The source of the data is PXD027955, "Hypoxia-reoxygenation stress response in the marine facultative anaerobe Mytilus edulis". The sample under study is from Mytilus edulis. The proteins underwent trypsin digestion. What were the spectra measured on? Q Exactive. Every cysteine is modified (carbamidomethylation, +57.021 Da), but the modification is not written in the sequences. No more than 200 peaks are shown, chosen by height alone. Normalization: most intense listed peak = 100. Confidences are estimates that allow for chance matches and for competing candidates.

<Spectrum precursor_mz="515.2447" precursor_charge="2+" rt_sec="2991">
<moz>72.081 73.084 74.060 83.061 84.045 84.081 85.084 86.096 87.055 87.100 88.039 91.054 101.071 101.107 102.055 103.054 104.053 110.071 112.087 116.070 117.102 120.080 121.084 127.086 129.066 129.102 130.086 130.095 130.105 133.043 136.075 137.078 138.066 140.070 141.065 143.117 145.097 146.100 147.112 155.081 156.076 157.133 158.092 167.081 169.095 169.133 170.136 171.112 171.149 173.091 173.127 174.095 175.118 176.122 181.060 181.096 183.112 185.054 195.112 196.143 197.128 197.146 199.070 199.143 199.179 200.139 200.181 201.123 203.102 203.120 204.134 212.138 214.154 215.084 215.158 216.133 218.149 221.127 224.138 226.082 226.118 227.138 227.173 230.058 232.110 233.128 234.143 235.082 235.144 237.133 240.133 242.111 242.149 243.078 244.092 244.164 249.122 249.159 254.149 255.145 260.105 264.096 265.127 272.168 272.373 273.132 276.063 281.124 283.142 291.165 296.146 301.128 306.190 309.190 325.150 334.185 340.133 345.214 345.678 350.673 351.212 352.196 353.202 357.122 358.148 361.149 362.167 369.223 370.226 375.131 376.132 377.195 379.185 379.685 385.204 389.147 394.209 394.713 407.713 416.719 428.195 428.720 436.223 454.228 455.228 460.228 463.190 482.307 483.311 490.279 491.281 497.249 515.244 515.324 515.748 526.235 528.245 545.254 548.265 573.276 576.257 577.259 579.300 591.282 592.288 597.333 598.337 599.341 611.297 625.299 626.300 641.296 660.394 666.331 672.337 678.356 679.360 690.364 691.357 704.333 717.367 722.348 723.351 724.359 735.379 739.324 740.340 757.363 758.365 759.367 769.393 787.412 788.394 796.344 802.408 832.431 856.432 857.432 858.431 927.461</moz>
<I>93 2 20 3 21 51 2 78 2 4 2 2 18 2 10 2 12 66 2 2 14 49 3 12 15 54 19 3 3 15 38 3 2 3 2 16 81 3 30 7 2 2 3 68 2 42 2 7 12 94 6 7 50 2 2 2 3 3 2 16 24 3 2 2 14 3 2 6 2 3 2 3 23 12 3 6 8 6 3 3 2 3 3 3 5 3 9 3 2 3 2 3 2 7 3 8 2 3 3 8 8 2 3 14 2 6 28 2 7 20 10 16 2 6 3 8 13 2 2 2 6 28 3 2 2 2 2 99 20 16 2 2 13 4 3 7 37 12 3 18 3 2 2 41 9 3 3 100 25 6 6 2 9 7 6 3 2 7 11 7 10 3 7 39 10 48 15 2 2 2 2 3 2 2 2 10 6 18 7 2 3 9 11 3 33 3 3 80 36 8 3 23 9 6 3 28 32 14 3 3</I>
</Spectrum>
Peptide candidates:
1. [-17.0265]-QMPVHYGSK 0.99
Chemical formula: C46H68N12O13S
Calculated monoisotopic mass: 1028.4750 Da
Precursor error: -0.1 ppm
Explained intensity: 30%
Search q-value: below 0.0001
Order not shown by the fragments: Q1-M2
Peaks accounted for: 147.112 = y1 | 234.143 = y2 | 291.165 = y3 | 454.228 = y4 | 591.282 = y5 | 296.146 = y5^2 | 690.364 = y6 | 345.678 = y6^2 | 787.412 = y7 | 394.209 = y7^2 | 243.078 = b2 | 340.133 = b3 | 576.257 = b5 | 739.324 = b6 | 796.344 = b7 | 129.102 = y1-H2O | 130.086 = y1-NH3 | 216.133 = y2-H2O | 436.223 = y4-H2O | 573.276 = y5-H2O | 672.337 = y6-H2O | 769.393 = y7-H2O | 385.204 = y7-H2O^2 | 84.045 = a1 | 215.084 = a2 | 548.265 = a5 | 515.244 = p^2 | 334.185 = internal PVH | 358.148 = internal HYG | 497.249 = internal PVHY | 72.081 = V immonium | 84.081 = K-NH3 immonium | 101.071 = Q immonium | 101.107 = K immonium | 104.053 = M immonium | 110.071 = H immonium | 136.075 = Y immonium | 73.084 = V immonium isotope | 85.084 = K-NH3 immonium isotope | 130.105 = y1-H2O isotope | 137.078 = Y immonium isotope | 235.144 = y2 isotope | 394.713 = y7^2 isotope | 455.228 = y4 isotope | 515.748 = p^2 isotope | 577.259 = b5 isotope | 592.288 = y5 isotope